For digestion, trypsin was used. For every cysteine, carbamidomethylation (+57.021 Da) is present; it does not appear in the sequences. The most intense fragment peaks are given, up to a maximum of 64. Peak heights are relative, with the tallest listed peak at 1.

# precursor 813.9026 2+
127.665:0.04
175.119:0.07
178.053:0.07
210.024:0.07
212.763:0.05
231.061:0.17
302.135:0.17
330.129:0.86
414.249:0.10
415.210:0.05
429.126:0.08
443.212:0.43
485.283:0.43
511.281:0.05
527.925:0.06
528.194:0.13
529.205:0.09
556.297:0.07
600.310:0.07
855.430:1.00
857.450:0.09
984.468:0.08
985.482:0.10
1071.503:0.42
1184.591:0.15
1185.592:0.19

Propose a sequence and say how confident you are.
DDVILSEPSADAPAAR [0.99]

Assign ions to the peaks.
175.119 (y1), 231.061 (b2), 302.135 (a3), 330.129 (b3), 414.249 (y4), 443.212 (b4), 485.283 (y5), 556.297 (b5), 600.310 (y6), 855.430 (y9), 984.468 (y10), 1071.503 (y11), 1184.591 (y12), 1185.592 (y12 isotope)

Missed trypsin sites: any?
No, none.

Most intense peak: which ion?
mz=855.430; ion=y9; description=the last 9 residues (PSADAPAAR), charge 1+